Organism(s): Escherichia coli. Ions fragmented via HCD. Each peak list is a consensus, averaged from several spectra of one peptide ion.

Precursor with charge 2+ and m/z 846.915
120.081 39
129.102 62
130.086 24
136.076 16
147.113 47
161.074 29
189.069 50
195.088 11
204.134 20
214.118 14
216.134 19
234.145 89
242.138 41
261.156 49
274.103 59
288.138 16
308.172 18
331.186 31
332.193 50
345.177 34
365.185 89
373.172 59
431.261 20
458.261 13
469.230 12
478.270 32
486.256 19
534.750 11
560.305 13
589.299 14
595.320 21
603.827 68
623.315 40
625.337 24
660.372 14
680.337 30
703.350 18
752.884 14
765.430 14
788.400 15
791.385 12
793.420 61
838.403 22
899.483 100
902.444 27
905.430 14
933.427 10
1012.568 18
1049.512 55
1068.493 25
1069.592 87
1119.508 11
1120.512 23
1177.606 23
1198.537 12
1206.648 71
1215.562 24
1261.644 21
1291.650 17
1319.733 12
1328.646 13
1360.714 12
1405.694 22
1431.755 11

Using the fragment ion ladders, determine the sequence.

For the precursor at m/z 846.915 in charge state 2+, the neutral mass is 1691.815 Da.

The y series goes from the C-terminus, and its starting value is water plus a proton (19.018):
y1 147.113: +128.095 = K
y2 234.145: +87.032 = S
y3 365.185: +131.040 = M
y4 478.270: +113.085 = L/I
y5 625.337: +147.067 = F
y6 788.400: +163.063 = Y
y7 902.444: +114.044 = N
y8 1049.512: +147.068 = F
y9 1177.606: +128.094 = K
y10 1291.650: +114.044 = N
y11 1405.694: +114.044 = N
The gap from the last y ion to the whole peptide (MH+) is 287.13, which corresponds to a gap, perhaps M + R, or T + W

Reading the b ions from the N-terminus, with a proton (1.007) as the start:
b2 189.069: +188.062 = a gap, perhaps G + M, or S + T
b3 288.138: +99.069 = V
b? 791.385: +503.247 = unidentified residues
b? 905.430: +114.045 = N
b? 1068.493: +163.063 = Y
b? 1215.562: +147.069 = F
b? 1328.646: +113.084 = L/I
Remaining mass between the last b ion and MH+ - H2O: 346.17 = unidentified residues

The steps fix <188.062>VNNKFNYFLMSK, where a mass stands for residues that they leave open. Each L may be isoleucine.

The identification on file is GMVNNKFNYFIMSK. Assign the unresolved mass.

188.062 Da is GM, whose residues add up to 188.062.
Calculated mass 1691.816 Da; observed 1691.815 Da.

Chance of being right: 0.99
Annotation: immonium F (120.081), y1-H2O (129.102), y1-NH3 (130.086), immonium Y (136.076), y1 (147.113), a2 (161.074), b2 (189.069), internal VN (214.118), y2-H2O (216.134), y2 (234.145), internal FI (261.156), b3 (288.138), y3 (365.185), y4 (478.270), b9++ (534.750), y5 (625.337), y11++ (703.350), y12++ (752.884), y6 (788.400), b7 (791.385), prec-NH3++ (838.403), y7 (902.444), b8 (905.430), y8 (1049.512), b9 (1068.493), y9 (1177.606), b10-NH3 (1198.537), b10 (1215.562), y10 (1291.650), b11 (1328.646), y11 (1405.694)